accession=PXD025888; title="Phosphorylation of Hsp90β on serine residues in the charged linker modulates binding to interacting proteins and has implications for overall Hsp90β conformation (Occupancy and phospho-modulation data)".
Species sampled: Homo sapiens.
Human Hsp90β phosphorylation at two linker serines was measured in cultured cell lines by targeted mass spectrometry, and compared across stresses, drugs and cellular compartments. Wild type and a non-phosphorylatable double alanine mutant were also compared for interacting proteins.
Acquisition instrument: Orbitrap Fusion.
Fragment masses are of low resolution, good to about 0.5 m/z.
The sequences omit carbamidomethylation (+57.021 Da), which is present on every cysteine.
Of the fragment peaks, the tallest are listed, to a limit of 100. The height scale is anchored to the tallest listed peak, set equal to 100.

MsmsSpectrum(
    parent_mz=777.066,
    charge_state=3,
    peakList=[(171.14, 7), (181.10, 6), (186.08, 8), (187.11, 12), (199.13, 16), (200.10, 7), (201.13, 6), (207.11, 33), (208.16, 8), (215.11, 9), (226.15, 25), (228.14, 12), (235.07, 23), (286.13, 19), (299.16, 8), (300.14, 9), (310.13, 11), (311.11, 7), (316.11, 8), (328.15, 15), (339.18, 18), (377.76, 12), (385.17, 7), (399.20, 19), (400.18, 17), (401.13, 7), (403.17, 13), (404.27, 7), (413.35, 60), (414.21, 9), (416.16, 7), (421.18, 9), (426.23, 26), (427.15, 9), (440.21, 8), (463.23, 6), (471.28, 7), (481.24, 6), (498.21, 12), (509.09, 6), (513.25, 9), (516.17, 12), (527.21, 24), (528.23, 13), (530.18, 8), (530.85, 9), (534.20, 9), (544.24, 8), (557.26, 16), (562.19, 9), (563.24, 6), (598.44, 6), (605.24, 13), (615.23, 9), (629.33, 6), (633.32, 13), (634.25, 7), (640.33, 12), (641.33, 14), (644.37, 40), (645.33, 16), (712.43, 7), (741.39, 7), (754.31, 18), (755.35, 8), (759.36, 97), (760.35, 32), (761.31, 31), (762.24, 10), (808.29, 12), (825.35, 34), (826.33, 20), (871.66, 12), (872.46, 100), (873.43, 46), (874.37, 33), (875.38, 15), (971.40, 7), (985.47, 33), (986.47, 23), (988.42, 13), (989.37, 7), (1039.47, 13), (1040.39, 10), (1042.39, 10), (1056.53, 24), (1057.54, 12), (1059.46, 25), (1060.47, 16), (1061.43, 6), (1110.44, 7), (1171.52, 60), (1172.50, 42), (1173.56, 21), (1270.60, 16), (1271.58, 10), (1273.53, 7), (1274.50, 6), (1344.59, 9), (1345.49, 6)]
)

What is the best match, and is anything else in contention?
YAPTEAQLNAVDALIDSMSLAK[+8.0142]
Estimated confidence: very high
Competing matches: none

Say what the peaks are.
872.46 y8
759.36 y7
1171.52 y11
873.43 y8 isotope
1172.50 y11 isotope
644.37 y6
207.11 a2
985.47 y9
760.35 y7 isotope
426.23 y4
1059.46 b10
226.15 y2
1056.53 y10
235.07 b2
986.47 y9 isotope
339.18 y3
1270.60 y12
1060.47 b10 isotope
557.26 y5
645.33 y6 isotope
633.32 b6
605.24 a6
988.42 b9
1057.54 y10 isotope
1271.58 y12 isotope
427.15 y4 isotope
562.19 b5
534.20 a5
1344.59 b13
615.23 b6-H2O
544.24 b5-H2O
741.39 y7-H2O
971.40 b9-NH3
989.37 b9 isotope
634.25 b6 isotope
1273.53 b12
1274.50 b12 isotope
1345.49 b13 isotope

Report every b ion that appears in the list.
b2, b5, b6, b9, b10, b12 and b13.

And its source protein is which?
X-ray repair cross-complementing protein 5 (XRCC5, P13010), residues 444 to 465.